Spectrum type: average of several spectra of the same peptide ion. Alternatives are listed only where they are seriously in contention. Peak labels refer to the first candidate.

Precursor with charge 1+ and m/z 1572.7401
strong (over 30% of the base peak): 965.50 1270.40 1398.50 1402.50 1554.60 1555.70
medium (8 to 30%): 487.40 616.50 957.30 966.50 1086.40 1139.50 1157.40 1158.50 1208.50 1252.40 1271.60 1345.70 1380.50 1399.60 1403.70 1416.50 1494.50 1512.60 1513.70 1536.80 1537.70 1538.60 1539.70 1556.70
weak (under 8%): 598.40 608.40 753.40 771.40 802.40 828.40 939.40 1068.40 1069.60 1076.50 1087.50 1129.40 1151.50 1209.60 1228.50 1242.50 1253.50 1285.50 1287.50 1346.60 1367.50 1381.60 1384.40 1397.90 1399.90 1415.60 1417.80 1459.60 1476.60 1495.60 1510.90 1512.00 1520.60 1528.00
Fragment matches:
1554.60  p-H2O
1398.50  b14
965.50  y8
1402.50  y13
1270.40  b13
1157.40  b12
1403.70  y13+i
1380.50  b14-H2O
1271.60  b13+i
966.50  y8+i
1086.40  b11
1399.60  b14+i
1345.70  y12
487.40  y4
1208.50  y11
1252.40  b13-H2O
957.30  b10
1139.50  b12-H2O
1158.50  b12+i
1381.60  b14-H2O+i
1068.40  b11-H2O
1151.50  y10
1346.60  y12+i
1209.60  y11+i
1253.50  b13-H2O+i
802.40  y7
1087.50  b11+i
939.40  b10-H2O
1069.60  b11-H2O+i
Top candidate: IGGHGGEYGEEALQR
Match confidence: 0.99
Mods: none; Theoretical neutral mass: 1571.7328 Da; Intensity explained: 62%; Organism: Rattus norvegicus; Residues the ladder does not order: I1-G2, G6-E7, G9-E10

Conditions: Origin (species): Rattus norvegicus. MS/MS fragmentation: CID. Expect fragment mass errors of up to 0.5 m/z.